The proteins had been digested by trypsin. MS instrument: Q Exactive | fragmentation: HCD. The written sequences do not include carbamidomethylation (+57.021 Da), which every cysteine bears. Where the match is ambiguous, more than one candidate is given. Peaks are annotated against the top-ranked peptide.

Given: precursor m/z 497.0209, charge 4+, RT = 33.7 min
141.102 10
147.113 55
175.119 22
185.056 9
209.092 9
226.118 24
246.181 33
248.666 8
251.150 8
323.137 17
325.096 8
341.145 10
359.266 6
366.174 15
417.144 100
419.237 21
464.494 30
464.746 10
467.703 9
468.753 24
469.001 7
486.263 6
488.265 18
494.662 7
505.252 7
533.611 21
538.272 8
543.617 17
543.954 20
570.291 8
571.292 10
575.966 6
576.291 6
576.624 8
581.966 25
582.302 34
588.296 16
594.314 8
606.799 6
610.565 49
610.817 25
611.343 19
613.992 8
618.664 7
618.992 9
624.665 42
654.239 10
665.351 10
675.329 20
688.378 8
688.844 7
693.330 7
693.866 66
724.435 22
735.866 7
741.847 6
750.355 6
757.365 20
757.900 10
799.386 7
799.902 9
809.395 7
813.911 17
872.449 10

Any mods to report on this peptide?
Yes, this peptide has a diglycine remnant of ubiquitin on K9.

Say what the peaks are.
y(1) +K (147.113), y(2) +V (246.181), y(3) +I (359.266), y(4)^2+ +H (248.666), y(5) +D (611.343), y(6) +L (724.435), y(10)^2+ (693.866), y(11)^2+ +K (757.900), y(12)^3+ +N (543.617), y(13)^2+ +D (872.449), y(13)^3+ (581.966), y(14)^3+ +K (624.665), y(14)^4+ (468.753), b(12)^2+ (813.911), y(5)-NH3 (594.314), int(LDH) (366.174), y(14)^4+ 13C (469.001), y(12)^3+ 13C (543.954), y(13)^3+ 13C (582.302)

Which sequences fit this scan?
LKDNKPCYK(gg)LDHIVK
P(correct): 95%